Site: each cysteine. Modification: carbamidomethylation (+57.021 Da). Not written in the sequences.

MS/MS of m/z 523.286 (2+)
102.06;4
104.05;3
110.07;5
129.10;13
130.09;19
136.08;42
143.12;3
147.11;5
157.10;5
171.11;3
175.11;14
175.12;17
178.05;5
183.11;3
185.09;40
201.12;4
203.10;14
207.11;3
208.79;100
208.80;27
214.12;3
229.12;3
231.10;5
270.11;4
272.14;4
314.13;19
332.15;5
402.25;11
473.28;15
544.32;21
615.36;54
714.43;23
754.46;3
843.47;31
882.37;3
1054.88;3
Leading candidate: TTEVAAALNR [99%]
Modified residues: none
Molecular formula: C43H76N14O16
Calculated mass: 1044.5564 Da
Backbone bonds with an ion: 7 of 9
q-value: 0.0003
Observed mass: 1044.557 Da
Annotation: 615.36: y6, 185.09: b2-H2O, 843.47: y8, 714.43: y7, 544.32: y5, 314.13: b3-H2O, 175.12: y1, 473.28: y4, 175.11: a2, 203.10: b2, 402.25: y3, 332.15: b3, 231.10: TE internal, 272.14: y2-NH3, 201.12: EV-CO internal, 102.06: E immonium, 229.12: EV internal, 214.12: AAA internal, 143.12: VA-CO internal, 171.11: VA internal

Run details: The biological source of the sample is Macrostomum lignano. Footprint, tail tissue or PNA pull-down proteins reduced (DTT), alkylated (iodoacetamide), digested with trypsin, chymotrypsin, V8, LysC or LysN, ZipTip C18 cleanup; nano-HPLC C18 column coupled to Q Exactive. The protease used was trypsin. Peptides were fragmented with HCD and the spectra were recorded on Q Exactive.